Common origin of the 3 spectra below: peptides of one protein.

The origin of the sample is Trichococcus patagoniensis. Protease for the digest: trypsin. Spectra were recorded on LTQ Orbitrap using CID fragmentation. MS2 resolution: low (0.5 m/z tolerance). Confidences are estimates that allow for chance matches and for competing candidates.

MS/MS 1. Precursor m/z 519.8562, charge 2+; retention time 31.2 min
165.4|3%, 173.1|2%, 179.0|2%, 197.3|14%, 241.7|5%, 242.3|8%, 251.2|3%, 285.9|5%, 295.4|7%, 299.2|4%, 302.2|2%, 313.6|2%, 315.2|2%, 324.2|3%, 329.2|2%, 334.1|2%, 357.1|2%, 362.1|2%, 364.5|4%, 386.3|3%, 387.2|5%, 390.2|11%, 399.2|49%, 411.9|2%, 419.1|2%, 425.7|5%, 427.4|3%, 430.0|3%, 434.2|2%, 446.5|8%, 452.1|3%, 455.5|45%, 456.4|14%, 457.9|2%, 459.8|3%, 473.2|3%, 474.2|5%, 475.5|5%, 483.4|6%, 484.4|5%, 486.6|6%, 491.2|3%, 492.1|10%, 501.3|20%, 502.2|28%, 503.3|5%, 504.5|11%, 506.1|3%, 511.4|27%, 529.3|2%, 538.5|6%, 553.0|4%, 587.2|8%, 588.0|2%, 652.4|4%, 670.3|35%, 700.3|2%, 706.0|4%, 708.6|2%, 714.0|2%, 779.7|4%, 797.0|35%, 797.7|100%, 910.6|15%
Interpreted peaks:
y7+ 797.7
y7++ 399.2
y8+ 910.6
y5+ 587.2
b2+ 242.3
y3+ 387.2
b6+ 652.4
Likeliest peptide: KIPLTVLVR
Probability correct: 0.99

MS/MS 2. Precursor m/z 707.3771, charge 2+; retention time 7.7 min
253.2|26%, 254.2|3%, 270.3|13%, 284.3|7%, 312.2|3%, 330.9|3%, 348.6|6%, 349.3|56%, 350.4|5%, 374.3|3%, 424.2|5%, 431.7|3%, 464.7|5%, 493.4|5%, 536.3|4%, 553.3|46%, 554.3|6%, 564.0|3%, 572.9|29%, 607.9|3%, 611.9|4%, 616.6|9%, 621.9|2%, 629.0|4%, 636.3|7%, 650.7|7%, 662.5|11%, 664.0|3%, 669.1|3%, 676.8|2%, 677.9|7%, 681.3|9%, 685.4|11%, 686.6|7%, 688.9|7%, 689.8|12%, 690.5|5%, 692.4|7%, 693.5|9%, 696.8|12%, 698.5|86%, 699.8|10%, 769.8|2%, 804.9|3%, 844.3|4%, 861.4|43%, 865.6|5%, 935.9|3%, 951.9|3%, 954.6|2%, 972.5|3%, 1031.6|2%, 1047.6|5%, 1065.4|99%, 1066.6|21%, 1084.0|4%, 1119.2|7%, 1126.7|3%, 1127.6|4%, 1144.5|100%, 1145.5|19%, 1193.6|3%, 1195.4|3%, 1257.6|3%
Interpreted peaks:
y11+ 1144.5
b10+ 1065.4
precursor-H2O++ 698.5
y3+ or b3-H2O+ 349.3
b5+ 553.3
y8+ 861.4
y11++ 572.9
b2-NH3+ 253.2
b10+ iso1 1066.6
y11+ iso1 1145.5
b2+ 270.3
y6+ 636.3
b5+ iso1 554.3
b4+ 424.2
y8-NH3+ 844.3
b5-NH3+ 536.3
y9-H2O+ 972.5
Likeliest peptide: LRPGEPKTADSSR
Probability correct: 0.99

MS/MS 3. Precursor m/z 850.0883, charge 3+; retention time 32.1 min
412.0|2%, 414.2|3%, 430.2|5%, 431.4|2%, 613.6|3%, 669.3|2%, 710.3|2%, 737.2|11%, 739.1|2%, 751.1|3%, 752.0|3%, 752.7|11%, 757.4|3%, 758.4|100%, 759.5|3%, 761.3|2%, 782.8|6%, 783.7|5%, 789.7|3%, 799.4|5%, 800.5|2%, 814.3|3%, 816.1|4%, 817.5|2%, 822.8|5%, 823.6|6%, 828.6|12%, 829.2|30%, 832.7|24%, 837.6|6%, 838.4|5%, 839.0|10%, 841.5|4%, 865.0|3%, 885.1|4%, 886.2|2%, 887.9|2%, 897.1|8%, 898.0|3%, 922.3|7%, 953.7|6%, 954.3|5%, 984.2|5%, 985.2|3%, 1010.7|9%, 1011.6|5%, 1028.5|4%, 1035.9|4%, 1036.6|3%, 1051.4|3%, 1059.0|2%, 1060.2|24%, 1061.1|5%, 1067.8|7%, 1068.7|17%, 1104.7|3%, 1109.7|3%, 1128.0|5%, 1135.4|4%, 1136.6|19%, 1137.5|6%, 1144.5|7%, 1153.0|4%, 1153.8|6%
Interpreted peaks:
y19+++ 758.4
y14++ 832.7
b17++ 1060.2
y19++ 1136.6
y17++ 1010.7
y15++ 897.1
y4+ 430.2
b3+ 414.2
Likeliest peptide: YIHDNLEVPIERVDYM[+15.9949]DVSPK
Probability correct: 0.99

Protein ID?
DNA-directed RNA polymerase subunit beta (rpoB, A0A2T5IJE2).

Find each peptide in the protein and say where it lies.
KIPLTVLVR (189-197), LRPGEPKTADSSR (245-257), YIHDNLEVPIERVDYMDVSPK (600-620).

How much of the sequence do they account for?
Sequence coverage is 4% (43 of 1175 residues).